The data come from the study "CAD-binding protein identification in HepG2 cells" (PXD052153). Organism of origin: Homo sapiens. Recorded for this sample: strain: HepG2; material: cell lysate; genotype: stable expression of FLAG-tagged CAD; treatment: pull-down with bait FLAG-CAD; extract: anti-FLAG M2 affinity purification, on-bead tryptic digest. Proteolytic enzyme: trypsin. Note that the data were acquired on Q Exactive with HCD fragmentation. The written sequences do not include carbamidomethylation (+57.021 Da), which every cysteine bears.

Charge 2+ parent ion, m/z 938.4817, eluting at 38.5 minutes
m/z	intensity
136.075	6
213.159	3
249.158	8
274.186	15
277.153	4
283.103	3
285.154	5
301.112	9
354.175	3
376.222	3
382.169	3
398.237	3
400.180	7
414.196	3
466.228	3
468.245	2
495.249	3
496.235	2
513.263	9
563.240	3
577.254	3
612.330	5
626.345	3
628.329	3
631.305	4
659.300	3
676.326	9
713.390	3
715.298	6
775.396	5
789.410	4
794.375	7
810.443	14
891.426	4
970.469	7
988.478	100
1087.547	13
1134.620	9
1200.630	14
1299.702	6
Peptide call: YIDGQVLVPPGYGQDVR (prob. 0.99)
PTMs: none
Mass error: -2.0 ppm
Intensity explained: 73%
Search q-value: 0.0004
Taxon: Homo sapiens
Neutral mass: 1874.949 Da
Specificity: one end was not made by the enzyme
Peak identities: 136.08 imm(Y), 213.16 internal-VL, 249.16 a(2), 274.19 y(2), 277.15 b(2), 285.15 internal-GQV, 301.11 internal-DGQ, 398.24 internal-GQVL, 400.18 internal-DGQV, 414.20 internal-IDGQ, 577.25 b(5), 659.30 b(6)-NH3, 676.33 b(6), 789.41 b(7), 794.38 y(7), 891.43 y(8), 970.47 y(9)-H2O, 988.48 y(9), 1087.55 y(10), 1200.63 y(11), 1299.70 y(12)